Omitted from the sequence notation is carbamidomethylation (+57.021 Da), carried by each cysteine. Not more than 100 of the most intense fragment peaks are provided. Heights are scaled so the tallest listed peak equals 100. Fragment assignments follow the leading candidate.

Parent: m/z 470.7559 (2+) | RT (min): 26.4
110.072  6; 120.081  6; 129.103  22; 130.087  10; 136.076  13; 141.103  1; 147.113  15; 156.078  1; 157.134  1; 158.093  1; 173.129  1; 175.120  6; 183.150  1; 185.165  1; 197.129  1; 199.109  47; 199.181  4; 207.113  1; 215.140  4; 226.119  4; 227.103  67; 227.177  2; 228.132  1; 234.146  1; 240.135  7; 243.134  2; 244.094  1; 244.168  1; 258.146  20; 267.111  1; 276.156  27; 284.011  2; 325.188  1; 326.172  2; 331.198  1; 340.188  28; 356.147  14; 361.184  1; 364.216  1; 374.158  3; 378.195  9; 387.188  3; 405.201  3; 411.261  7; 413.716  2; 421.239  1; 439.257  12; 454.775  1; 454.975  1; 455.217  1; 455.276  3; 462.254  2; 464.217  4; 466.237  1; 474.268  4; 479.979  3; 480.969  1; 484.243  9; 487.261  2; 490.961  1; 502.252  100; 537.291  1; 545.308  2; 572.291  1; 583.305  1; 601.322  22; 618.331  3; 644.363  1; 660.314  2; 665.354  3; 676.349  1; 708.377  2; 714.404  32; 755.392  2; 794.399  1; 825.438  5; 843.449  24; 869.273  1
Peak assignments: {"129.103": "y1-H2O", "130.087": "y1-NH3", "147.113": "y1", "197.129": "internal VP", "199.109": "a2", "215.140": "internal EI-CO", "227.103": "b2", "243.134": "internal EI", "258.146": "y2-H2O", "276.156": "y2", "326.172": "internal VPE", "340.188": "b3", "356.147": "internal PEE", "387.188": "y3-H2O", "405.201": "y3", "411.261": "a4", "413.716": "y7-NH3++", "439.257": "b4", "455.217": "internal VPEE", "484.243": "y4-H2O", "502.252": "y4", "601.322": "y5", "665.354": "b6", "714.404": "y6", "794.399": "b7", "825.438": "y7-H2O", "843.449": "y7"}
Sequences that fit:
#1 PEIVPEEK (0.99)
Modifications: none
Molecular formula: C42H69N9O15
Calculated monoisotopic mass: 939.4913 Da
Share of listed intensity explained: 80%
Backbone bonds with an ion: 7 of 7
Protein's organism: Homo sapiens
Neutral mass: 939.497 Da

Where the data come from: The origin of the sample is Homo sapiens. Fragmentation: HCD.